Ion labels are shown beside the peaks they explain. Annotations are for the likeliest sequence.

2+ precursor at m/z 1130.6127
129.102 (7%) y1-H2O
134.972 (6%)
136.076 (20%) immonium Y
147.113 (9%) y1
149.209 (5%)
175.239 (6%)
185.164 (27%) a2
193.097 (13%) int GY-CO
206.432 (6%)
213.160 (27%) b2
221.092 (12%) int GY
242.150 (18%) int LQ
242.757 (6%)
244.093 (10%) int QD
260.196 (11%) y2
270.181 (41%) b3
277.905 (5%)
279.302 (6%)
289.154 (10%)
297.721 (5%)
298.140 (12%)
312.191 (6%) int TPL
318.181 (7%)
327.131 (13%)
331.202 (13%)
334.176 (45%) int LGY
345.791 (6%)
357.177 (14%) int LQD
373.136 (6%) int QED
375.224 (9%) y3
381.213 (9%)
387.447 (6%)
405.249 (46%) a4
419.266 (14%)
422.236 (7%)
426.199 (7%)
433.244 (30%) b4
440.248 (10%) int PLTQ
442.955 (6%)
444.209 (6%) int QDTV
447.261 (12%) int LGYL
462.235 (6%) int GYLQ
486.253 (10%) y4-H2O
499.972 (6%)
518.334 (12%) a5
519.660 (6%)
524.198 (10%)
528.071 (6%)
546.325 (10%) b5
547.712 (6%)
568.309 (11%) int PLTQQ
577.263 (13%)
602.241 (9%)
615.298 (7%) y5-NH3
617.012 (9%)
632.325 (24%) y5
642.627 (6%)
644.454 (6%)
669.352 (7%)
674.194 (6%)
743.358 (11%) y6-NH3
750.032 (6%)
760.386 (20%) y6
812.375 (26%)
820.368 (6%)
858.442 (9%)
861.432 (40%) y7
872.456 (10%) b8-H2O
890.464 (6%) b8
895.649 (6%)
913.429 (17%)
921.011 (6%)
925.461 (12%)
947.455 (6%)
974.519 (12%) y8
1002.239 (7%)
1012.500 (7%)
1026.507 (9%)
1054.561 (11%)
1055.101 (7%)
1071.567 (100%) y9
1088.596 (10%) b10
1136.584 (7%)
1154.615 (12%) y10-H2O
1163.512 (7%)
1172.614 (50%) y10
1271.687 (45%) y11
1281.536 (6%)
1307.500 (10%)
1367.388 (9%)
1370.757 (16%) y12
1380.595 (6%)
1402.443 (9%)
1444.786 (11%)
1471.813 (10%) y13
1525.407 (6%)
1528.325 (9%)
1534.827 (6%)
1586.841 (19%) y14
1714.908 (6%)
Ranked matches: {"VLGYLQDTVVTPLTQQEDIK": 0.99}
Elemental formula: C101H166N24O34
Theoretical neutral mass: 2259.1998 Da
Matched intensity: 64%
Bonds covered: 17 of 19
From protein: Exocyst complex component 4 (EXOC4, Q96A65)
Protein positions: 359-378
Species: Homo sapiens
Precursor neutral mass: 2259.211 Da
Residues whose order the peaks leave open: V1-L2, Q16-E17

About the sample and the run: The sample originates from Homo sapiens. Conditions of this sample: clinical group: histologically normal; time: adult; material: monocytes; extract: basic reversed-phase peptide fractionation; method: basic reversed-phase fractionation, LTQ Orbitrap Elite; fraction: 04. Acquired with HCD fragmentation.